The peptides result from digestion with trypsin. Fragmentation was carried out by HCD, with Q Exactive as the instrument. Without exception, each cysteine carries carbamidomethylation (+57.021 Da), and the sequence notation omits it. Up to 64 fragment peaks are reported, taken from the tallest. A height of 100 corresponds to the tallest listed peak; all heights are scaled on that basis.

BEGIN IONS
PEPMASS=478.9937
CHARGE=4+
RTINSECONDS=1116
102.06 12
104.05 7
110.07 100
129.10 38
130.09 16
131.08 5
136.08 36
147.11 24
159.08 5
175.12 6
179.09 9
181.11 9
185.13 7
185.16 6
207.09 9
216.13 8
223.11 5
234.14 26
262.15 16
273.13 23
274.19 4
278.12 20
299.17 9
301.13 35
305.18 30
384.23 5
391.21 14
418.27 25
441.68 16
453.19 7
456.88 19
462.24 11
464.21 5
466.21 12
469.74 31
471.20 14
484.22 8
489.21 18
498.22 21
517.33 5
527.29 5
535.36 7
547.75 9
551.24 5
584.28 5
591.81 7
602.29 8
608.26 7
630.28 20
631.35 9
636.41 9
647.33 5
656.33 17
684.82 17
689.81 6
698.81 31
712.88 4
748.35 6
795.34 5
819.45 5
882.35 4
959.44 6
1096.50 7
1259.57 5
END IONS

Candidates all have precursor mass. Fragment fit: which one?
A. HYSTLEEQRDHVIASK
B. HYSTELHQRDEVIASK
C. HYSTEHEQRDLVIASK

A, which is HYSTLEEQRDHVIASK.

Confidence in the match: very high, 99%
Explained peaks: immonium E (102.06), immonium H (110.07), y1-H2O (129.10), y1-NH3 (130.09), internal-AS-CO (131.08), immonium Y (136.08), y1 (147.11), internal-AS (159.08), internal-IA (185.13), y2-H2O (216.13), y2 (234.14), a2 (273.13), b2 (301.13), y3 (305.18), y4 (418.27), b11 3+ (466.21), b4-H2O (471.20), b4 (489.21), y5 (517.33), y9 2+ (527.29), b5-H2O (584.28), y10 2+ (591.81), b5 (602.29), b10 2+ (630.28), y11-H2O 2+ (647.33), y11 2+ (656.33), b11-H2O 2+ (689.81), b11 2+ (698.81), y12 2+ (712.88), b12 2+ (748.35), b10 (1259.57)